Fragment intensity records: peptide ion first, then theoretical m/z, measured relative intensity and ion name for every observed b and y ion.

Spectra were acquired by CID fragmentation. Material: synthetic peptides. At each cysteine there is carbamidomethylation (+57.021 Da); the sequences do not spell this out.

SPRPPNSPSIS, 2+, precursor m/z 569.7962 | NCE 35
185.092 1 b2
219.134 2 y2
341.193 13 b3
403.219 11 y4
417.217 2 b8^2+
438.246 1 b4
460.733 8 b9^2+
477.754 2 y9^2+
490.251 4 y5
517.275 100 b10^2+
526.280 4 y10^2+
535.299 1 b5
649.342 5 b6
736.374 16 b7
798.399 15 y8
920.458 5 b9
954.500 1 y9

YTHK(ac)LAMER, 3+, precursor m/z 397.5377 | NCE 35
175.119 9 y1
218.105 6 y3^2+
253.623 9 y4^2+
265.118 4 b2
286.645 10 b4^2+
304.162 27 y2
310.165 4 y5^2+
343.187 39 b5^2+
378.706 28 b6^2+
402.177 3 b3
435.202 100 y3
444.226 3 b7^2+
463.747 31 y7^2+
506.239 88 y4
508.747 2 b8^2+
514.271 57 y8^2+
572.283 10 b4
619.323 8 y5
685.367 9 b5
756.404 7 b6
789.429 2 y6

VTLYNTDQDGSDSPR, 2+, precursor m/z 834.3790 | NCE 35
272.172 10 y2
314.207 3 b3
359.204 27 y3
474.231 12 y4
477.271 14 b4
561.263 12 y5
591.314 12 b5
596.247 4 y11^2+
618.284 40 y6
677.779 30 y12^2+
692.361 8 b6
733.311 38 y7
734.321 80 y13^2+
784.845 11 y14^2+
807.388 21 b7
861.370 29 y8
935.447 10 b8
976.397 58 y9
1050.474 17 b9
1077.444 66 y10
1107.495 4 b10
1191.487 100 y11
1194.527 4 b11
1309.554 17 b12
1354.551 35 y12
1396.586 9 b13
1467.635 7 y13

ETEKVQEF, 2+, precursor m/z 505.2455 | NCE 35
166.086 45 y1
231.098 53 b2
295.129 34 y2
360.140 6 b3
390.200 4 y6^2+
422.706 43 b7^2+
423.187 32 y3
440.724 6 y7^2+
488.235 43 b4
522.256 15 y4
587.304 13 b5
650.351 21 y5
715.362 43 b6
779.393 100 y6
844.405 47 b7
880.441 9 y7

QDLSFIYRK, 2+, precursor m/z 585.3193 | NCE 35
244.093 12 b2
303.214 6 y2
357.177 12 b3
407.235 12 y6^2+
463.777 100 y7^2+
466.277 31 y3
512.267 50 b8^2+
521.290 19 y8^2+
579.361 19 y4
726.430 25 y5
813.462 38 y6
926.546 31 y7
1023.526 25 b8
1041.573 12 y8